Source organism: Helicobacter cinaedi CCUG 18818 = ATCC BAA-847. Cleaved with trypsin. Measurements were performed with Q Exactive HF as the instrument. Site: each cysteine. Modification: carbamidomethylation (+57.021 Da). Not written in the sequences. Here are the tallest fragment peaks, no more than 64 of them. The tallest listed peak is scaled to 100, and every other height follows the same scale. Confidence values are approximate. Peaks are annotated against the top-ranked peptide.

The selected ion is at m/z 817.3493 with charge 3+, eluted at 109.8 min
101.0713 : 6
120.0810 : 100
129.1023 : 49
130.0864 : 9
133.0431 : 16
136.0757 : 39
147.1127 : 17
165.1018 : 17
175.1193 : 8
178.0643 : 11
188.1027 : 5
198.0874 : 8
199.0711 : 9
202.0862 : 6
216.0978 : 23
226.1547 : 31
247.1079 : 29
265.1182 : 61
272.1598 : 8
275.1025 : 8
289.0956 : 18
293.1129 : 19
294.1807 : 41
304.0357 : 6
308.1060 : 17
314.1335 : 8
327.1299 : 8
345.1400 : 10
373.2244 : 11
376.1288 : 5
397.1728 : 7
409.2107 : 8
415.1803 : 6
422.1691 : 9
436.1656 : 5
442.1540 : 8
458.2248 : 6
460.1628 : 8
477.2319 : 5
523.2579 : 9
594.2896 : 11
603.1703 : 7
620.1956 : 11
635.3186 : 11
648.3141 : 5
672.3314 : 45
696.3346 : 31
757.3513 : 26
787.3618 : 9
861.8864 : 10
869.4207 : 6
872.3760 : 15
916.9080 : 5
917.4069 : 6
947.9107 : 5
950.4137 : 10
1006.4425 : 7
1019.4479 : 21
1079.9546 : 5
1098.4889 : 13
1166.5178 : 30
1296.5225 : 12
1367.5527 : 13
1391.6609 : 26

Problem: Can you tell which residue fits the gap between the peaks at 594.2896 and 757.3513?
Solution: Subtraction gives 163.0617, which matches the residue mass of tyrosine (Y) (163.0633).

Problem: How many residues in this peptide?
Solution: 19 residues in total.

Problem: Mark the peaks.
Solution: 101.07 immonium Q | 120.08 immonium F | 129.10 y1-H2O | 130.09 y1-NH3 | 133.04 immonium C(cam) | 136.08 immonium Y | 147.11 y1 | 188.10 internal-QS-CO | 198.09 internal-QS-H2O | 216.10 internal-QS | 226.15 internal-PK | 265.12 a2 | 275.10 b2-H2O | 289.10 internal-CQ | 293.11 b2 | 294.18 y2 | 308.11 internal-FC | 327.13 internal-QSE-H2O | 345.14 internal-QSE | 373.22 internal-PKF | 376.13 internal-CQS | 409.21 y3 | 422.17 b3-H2O | 436.17 internal-FCQ | 594.29 y5 | 635.32 internal-PKFFD | 696.33 y11++ | 757.35 y6 | 861.89 y14++ | 872.38 y7 | 916.91 y15-H2O++ | 917.41 y15-NH3++ | 1019.45 y8 | 1166.52 y9 | 1391.66 y11

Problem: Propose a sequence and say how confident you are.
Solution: EYFCQSEDPKFFDYANDFK (secure)